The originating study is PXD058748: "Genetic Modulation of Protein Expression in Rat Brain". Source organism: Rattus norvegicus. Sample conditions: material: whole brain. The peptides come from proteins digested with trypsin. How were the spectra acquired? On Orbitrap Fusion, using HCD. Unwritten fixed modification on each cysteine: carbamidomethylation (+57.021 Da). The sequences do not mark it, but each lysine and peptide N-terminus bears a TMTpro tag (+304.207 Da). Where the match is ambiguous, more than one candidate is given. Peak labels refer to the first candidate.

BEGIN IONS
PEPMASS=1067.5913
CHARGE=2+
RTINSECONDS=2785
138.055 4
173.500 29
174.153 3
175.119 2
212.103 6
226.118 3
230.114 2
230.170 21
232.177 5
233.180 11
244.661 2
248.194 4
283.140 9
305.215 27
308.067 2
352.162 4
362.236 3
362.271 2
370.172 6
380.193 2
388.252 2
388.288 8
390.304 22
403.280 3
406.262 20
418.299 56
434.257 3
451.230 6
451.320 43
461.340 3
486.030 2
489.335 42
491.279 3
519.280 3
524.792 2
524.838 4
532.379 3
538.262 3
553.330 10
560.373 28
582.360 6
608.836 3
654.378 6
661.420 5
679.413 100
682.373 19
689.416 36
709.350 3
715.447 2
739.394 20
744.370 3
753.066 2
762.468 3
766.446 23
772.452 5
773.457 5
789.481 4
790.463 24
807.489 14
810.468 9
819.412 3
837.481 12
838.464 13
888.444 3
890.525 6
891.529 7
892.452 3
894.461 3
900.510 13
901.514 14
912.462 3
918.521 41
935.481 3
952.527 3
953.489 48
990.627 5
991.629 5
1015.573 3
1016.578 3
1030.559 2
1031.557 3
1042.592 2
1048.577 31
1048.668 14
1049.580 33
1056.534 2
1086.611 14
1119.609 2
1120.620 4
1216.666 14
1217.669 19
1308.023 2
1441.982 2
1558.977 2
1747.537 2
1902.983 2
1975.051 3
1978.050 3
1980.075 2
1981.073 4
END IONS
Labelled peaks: 451.320 is y1, 582.360 is y2, 679.413 is y3, 766.446 is y4, 837.481 is y5, 1048.577 is y7, 524.792 is y7 2+, 1119.609 is y8, 1216.666 is y9, 608.836 is y9 2+, 418.299 is b1, 489.335 is b2, 560.373 is b3, 689.416 is b4, 790.463 is b5, 918.521 is b6, 1015.573 is b7, 1086.611 is b8, 1030.559 is y7-H2O, 1031.557 is y7-NH3, 772.452 is b5-H2O, 900.510 is b6-H2O, 390.304 is a1, 461.340 is a2, 532.379 is a3, 661.420 is a4, 762.468 is a5, 890.525 is a6, 212.103 is int(PN), 226.118 is int(QP), 230.114 is int(TQ), 283.140 is int(APN), 370.172 is int(PNAS), 380.193 is int(PAPN), 451.230 is int(PAPNA), 538.262 is int(PAPNAS), 305.215 is cleaved tag, 891.529 is a6 isotope, 901.514 is b6-H2O isotope, 1016.578 is b7 isotope, 1049.580 is y7 isotope, 1217.669 is y9 isotope
What it could be:
- LAAETQPAPNASPMK, confident, 99%
Monoisotopic mass: 2133.1749 Da
Mass error: -3.2 ppm
Intensity explained: 65%